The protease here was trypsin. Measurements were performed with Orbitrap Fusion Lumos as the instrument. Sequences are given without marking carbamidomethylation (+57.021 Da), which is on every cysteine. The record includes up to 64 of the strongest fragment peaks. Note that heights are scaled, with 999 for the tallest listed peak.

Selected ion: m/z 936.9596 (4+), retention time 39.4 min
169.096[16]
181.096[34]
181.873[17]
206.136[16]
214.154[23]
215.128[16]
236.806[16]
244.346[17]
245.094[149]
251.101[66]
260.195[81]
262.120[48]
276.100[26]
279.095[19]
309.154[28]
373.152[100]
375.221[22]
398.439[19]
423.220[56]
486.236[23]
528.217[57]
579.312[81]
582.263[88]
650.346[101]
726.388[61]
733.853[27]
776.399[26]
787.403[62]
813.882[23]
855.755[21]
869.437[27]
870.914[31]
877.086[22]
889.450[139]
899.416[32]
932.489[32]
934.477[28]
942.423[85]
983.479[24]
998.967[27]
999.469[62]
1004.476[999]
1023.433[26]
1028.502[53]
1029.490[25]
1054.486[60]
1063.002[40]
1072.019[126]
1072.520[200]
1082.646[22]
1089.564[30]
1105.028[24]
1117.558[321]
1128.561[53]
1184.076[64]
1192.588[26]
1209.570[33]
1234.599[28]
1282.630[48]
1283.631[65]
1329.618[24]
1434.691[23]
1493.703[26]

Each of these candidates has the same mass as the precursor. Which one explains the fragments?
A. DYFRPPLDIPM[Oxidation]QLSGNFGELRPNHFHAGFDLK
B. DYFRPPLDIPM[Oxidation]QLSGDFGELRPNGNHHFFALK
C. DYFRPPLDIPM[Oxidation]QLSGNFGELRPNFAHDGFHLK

The answer is DYFRPPLDIPM[Oxidation]QLSGNFGELRPNHFHAGFDLK, option A. b and y ion matches: 18 for A, 10 for B and 13 for C.

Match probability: 99%
Matched peaks: b8 at 1004.476, b9 at 1117.558, y19^2+ isotope at 1072.520, internal-PM[Oxidation] at 245.094, b7 at 889.450, y19^2+ at 1072.019, y6 at 650.346, internal-PM[Oxidation]Q at 373.152, b4 at 582.263, y2 at 260.195, y5 at 579.312, a2 at 251.101, y11 isotope at 1283.631, y21-17^2+ at 1184.076, y7 at 787.403, internal-PPLD at 423.220, y20^2+ at 1128.561, y18^2+ at 1028.502, y11 at 1282.630, a9 at 1089.564, y8 at 934.477, y15^2+ at 869.437, y21^2+ at 1192.588, internal-M[Oxidation]Q at 276.100, y13^2+ at 776.399, internal-IPM[Oxidation]Q at 486.236, y3 at 375.221, b2 at 279.095